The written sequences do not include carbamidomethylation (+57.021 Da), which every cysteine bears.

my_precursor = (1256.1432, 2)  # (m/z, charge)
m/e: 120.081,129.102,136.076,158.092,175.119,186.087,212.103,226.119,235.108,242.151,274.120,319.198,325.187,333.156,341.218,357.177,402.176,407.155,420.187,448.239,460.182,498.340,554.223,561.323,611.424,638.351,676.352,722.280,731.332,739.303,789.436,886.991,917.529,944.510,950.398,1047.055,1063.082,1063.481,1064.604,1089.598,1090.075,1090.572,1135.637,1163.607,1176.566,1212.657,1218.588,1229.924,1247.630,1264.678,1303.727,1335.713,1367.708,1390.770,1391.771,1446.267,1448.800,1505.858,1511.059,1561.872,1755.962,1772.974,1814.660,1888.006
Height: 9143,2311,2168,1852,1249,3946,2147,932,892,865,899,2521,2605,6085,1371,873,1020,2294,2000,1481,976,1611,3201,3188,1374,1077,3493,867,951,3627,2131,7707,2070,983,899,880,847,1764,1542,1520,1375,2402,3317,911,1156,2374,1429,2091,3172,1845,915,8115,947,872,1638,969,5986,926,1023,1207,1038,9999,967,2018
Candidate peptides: {"NAFSGFDPNIIAEAFKIDIETAK": "99%"}
Chemical formula: C115H175N27O36
Bond coverage: 17 of 22
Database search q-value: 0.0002
Annotated peaks: 319.198 y3, 448.239 y4, 561.323 y5, 676.352 y6, 789.436 y7, 917.529 y8, 1064.604 y9, 1135.637 y10, 1264.678 y11, 1335.713 y12, 1448.800 y13, 1561.872 y14, 1772.974 y16, 886.991 y16++, 1888.006 y17, 944.510 y17++, 1090.075 y20++, 1163.607 y21++, 186.087 b2, 333.156 b3, 420.187 b4, 739.303 b7, 950.398 b9, 1063.481 b10, 1176.566 b11, 129.102 y1-H2O, 1755.962 y16-NH3, 402.176 b4-H2O, 460.182 b5-NH3, 722.280 b7-NH3, 158.092 a2, 212.103 internal-PN, 235.108 internal-FS, 325.187 internal-PNI, 341.218 internal-NII, 407.155 internal-SGFD, 638.351 internal-PNIIAE, 120.081 imm. F, 1090.572 y20++ iso1

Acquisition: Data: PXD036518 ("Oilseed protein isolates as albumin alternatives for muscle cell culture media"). Proteins were digested with trypsin. The peptide ions were fragmented by HCD; the mass spectrometer was Orbitrap Exploris 480.